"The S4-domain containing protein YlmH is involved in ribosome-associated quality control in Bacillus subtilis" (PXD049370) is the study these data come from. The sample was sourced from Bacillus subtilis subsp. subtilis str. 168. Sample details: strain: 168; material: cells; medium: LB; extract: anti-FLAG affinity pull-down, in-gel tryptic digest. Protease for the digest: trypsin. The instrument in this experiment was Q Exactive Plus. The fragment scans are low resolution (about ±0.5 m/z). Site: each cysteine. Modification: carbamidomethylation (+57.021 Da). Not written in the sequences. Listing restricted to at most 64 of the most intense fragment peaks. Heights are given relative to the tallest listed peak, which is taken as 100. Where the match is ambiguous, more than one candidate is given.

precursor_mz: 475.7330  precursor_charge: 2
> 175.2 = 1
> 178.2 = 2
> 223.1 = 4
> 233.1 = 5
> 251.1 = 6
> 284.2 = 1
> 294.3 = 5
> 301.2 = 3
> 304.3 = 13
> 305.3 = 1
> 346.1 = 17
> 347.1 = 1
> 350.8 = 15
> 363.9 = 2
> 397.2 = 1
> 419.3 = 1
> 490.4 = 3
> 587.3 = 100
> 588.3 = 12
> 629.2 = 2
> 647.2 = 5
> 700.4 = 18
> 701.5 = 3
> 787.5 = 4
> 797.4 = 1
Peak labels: 175.2 is y1 +R; 304.3 is y2 +Q[Deamidated]; 419.3 is y3 +D; 490.4 is y4 +A; 587.3 is y5 +P; 294.3 is y5++; 700.4 is y6 +L; 350.8 is y6++; 787.5 is y7 +S; 251.1 is b2 +YS; 647.2 is b6; 233.1 is b2-H2O; 346.1 is b3-H2O; 223.1 is a2; 588.3 is y5 13C; 701.5 is y6 13C
Interpretation: YSLPADQ[Deamidated]R
Conf.: high, 99%
Formula: C41H63N11O15
Calculated mass: 949.4505 Da
Precursor mass error: +1.0 ppm
Explained intensity: 94%
Cleavages seen: 7 of 7
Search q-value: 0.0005
Organism: Bacillus subtilis
Observed mass: 949.451 Da